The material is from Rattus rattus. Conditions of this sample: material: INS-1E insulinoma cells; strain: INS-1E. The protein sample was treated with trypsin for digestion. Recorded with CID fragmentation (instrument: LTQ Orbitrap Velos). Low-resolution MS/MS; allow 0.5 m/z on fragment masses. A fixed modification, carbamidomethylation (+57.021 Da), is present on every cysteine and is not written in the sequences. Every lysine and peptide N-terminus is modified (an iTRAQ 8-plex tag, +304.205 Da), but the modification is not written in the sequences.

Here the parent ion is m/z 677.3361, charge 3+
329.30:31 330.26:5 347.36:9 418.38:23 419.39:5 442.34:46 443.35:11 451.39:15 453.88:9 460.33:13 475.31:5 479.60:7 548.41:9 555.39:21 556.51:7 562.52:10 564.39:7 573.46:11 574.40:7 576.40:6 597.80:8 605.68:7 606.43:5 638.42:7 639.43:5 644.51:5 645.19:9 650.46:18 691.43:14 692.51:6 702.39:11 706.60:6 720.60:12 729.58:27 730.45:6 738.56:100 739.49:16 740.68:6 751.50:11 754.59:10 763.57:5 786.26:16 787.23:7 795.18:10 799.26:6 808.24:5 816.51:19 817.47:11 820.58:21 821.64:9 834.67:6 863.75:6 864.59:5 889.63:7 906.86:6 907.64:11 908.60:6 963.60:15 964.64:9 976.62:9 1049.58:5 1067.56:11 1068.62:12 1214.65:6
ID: none found
Observed mass: 2028.986 Da